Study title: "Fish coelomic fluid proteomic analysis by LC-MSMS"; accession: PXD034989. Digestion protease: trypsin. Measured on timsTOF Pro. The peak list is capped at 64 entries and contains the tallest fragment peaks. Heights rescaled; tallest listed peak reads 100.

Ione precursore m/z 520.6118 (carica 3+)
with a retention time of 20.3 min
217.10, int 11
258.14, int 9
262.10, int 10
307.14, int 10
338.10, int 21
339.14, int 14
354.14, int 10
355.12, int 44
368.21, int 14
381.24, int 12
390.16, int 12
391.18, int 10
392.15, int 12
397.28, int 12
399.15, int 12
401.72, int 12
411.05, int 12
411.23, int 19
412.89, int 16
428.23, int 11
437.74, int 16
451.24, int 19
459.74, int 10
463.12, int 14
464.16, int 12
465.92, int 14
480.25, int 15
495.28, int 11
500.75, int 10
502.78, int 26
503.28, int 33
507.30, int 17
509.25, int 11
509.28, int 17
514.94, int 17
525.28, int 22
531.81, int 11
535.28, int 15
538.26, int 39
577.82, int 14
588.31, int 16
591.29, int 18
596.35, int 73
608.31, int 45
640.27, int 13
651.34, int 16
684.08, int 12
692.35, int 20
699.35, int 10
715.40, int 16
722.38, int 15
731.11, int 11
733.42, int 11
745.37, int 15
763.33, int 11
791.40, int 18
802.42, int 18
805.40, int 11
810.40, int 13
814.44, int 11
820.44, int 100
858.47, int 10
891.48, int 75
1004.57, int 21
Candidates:
  QQDAILASHAQLHK (confidence 0.90)
Mods: none; Monoisotopic mass: 1558.8216 Da; Mass error: -5.1 ppm; Backbone bonds with an ion: 5 of 13; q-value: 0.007; Residues whose order the peaks leave open: Q1-I5, A10-K14
Peak labels: b3-H2O 354.14, b3-NH3 355.12, y7-H2O^2 401.72, y9^2 502.78, y9^2 iso1 503.28, y4-H2O 507.30, b10-H2O^2 509.25, prec-NH3^3 514.94, b5-H2O 538.26, y5 596.35, b6-H2O 651.34, b7-H2O 722.38, y6 733.42, y7-H2O 802.42, b8-NH3 810.40, y7 820.44, y8 891.48, y9 1004.57